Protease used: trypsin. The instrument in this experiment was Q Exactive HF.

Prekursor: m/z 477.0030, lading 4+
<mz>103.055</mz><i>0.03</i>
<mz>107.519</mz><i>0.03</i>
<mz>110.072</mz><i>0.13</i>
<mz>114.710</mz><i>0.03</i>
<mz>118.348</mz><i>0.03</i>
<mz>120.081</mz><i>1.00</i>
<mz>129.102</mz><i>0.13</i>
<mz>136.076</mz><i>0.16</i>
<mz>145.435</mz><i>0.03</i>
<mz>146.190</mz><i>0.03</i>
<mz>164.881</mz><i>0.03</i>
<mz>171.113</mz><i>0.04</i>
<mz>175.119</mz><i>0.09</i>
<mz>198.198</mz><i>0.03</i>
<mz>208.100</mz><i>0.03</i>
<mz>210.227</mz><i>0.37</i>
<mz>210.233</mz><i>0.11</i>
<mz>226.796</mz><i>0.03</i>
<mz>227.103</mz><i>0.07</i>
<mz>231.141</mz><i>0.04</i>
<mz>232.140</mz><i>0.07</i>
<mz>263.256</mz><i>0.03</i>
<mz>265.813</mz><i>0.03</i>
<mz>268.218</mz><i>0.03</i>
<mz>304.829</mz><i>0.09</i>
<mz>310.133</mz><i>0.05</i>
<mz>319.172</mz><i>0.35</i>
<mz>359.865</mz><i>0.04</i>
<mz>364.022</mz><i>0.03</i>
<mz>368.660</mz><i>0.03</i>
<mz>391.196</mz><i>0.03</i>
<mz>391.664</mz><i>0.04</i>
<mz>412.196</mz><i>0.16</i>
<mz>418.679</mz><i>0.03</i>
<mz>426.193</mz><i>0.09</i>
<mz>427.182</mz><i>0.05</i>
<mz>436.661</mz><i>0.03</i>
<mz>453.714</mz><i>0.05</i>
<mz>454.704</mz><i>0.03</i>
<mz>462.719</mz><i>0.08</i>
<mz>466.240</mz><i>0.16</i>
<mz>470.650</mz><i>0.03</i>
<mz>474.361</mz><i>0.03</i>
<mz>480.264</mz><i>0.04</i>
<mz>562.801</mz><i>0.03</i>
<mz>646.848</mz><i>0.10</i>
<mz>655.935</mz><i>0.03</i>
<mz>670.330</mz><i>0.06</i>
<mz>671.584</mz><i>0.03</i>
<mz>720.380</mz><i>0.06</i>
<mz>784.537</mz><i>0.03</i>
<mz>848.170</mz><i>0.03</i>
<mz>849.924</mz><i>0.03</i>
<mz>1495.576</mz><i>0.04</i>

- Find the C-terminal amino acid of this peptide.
  Arginine, i.e. R.

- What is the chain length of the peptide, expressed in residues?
  Length: 16 residues.

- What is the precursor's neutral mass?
  Take the m/z, subtract 1.00728, multiply what remains by 4, and you get 1903.983 Da.

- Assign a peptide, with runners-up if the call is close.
  * FKDTKLPEYLGFFSGR (confidence 99%)

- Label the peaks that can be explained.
  120.081	immonium F
136.076	immonium Y
171.113	internal LG
175.119	y(1)
227.103	internal PE
232.140	y(2)
319.172	y(3)
391.196	b(3)
466.240	y(4)
480.264	b(8)++
646.848	b(11)++
670.330	y(6)
720.380	b(12)++

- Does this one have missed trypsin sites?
  Yes; the enzyme missed 2, after K2 and K5.

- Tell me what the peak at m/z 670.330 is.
  The m/z 670.330 peak is y(6), meaning the last 6 residues (GFFSGR), charge 1+.